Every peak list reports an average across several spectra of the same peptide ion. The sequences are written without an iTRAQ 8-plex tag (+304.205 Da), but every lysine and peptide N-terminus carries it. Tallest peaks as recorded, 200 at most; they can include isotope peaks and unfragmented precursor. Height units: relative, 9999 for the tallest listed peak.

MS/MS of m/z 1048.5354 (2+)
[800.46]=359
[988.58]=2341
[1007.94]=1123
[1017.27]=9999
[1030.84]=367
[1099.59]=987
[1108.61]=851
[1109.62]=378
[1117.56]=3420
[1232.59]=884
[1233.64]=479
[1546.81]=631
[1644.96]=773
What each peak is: [(988.58, "y8"), (1117.56, "y9 +E"), (1232.59, "y10 +D"), (1644.96, "y14"), (1108.61, "b7"), (1099.59, "y9-H2O"), (1109.62, "b7 isotope"), (1233.64, "y10 isotope")]
Putative peptide: M[Oxidation]VAELDEPVEQNFVR [90%]
Chemical formula: C84[13C]7H146N23[15N]O30S | Monoisotopic mass: 2095.0563 Da | Matched intensity: 45% | Cleavages seen: 4 of 14 | Protein: Magnesium-chelatase subunit ChlH, chloroplastic (CHLH, Q9FNB0) | Residues: 1107-1121 | Species: Arabidopsis thaliana | Stretches of unproven order: V2-L5, P8-R15

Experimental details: Taxon: Arabidopsis thaliana. Fragmented using CID. Fragment m/z values are accurate only to about 0.5.